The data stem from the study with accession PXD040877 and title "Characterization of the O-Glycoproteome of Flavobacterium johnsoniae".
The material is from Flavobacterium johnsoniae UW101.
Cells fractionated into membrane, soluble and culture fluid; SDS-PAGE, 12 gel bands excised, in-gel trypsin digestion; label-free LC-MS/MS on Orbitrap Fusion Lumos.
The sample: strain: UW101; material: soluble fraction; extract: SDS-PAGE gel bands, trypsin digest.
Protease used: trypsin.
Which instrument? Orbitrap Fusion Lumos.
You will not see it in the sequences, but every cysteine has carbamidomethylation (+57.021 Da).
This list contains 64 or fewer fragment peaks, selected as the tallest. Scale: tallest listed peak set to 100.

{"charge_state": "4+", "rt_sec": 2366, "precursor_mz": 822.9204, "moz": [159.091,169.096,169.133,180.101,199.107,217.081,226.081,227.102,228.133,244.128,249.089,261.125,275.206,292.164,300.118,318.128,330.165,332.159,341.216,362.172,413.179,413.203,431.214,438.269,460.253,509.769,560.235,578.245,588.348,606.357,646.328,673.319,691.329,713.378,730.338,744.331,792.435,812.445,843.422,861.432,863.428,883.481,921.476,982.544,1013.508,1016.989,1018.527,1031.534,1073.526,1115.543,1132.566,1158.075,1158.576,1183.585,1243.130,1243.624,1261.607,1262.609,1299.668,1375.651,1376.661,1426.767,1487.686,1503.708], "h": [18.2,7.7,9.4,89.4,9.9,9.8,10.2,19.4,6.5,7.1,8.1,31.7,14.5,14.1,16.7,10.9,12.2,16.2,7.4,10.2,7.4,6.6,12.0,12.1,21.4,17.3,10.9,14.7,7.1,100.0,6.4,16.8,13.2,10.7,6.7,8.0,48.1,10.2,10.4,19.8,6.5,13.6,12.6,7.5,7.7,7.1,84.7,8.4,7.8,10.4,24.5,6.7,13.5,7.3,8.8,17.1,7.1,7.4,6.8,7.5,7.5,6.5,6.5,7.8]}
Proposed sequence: IM(ox)TSELLGLGLLDKADVQNENPEWPAYKK
Probability correct: 99%
Molecular formula: C147H234N36O47S | Bonds covered: 18 of 28 | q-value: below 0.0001 | Species: Flavobacterium johnsoniae | Measured neutral mass: 3287.652 Da
Fragment assignments: y2 (275.206), y3 (438.269), y5 (606.357), y6 (792.435), y7 (921.476), y8 (1018.527), y8^2 (509.769), y9 (1132.566), y10 (1261.607), y11 (1375.651), y12 (1503.708), y20^2 (1158.075), y22^2 (1243.130), y23^2 (1299.668), b2 (261.125), b3 (362.172), b5 (578.245), b6 (691.329), b8 (861.432), b10 (1031.534), y9-17 (1115.543), b5-18 (560.235), b6-18 (673.319), b8-18 (843.422), internal PA (169.096), internal PE-28 (199.107), internal SE (217.081), internal PE (227.102), internal VQ (228.133), internal DK (244.128), internal M(ox)T (249.089), internal YK (292.164), internal TSE-18 (300.118), internal TSE (318.128), internal SEL (330.165), internal PAY (332.159), internal LGLG (341.216), internal PEW (413.179), internal TSEL (431.214), internal PAYK (460.253), internal PEWPAY (744.331), imm. W (159.091), y20^2+i (1158.576), y22^2+i (1243.624), y10+i (1262.609), y11+i (1376.661)